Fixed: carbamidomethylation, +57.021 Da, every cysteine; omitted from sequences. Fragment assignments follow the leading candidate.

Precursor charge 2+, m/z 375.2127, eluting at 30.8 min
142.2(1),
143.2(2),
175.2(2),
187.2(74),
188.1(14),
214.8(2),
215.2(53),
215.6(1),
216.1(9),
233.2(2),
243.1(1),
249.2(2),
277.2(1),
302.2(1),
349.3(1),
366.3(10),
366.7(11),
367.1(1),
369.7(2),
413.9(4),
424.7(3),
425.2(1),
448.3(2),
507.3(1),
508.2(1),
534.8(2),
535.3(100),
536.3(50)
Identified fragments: 535.3 is y5+ | 215.2 is b2+ | 187.2 is a2+ | 366.3 is p-H2O++
Leading candidate: TISVMAK
Confidence: 85%
Calculated mass: 748.4153 Da
Precursor error: -5.9 ppm
Share of listed intensity explained: 67%
Bonds covered: 1 of 6
Stretches of unproven order: T1-I2, S3-K7

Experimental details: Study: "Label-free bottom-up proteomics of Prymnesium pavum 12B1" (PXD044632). The sample comes from Prymnesium parvum. Sample details: strain: 12B1; material: lyophilized cell pellet; extract: tryptic peptides (urea/SDS lysate). Enzyme used for proteolysis: trypsin. The mass spectrometer used was Orbitrap Fusion, with CID as the fragmentation method. Fragments were measured at unit resolution, so match them within 0.5 m/z.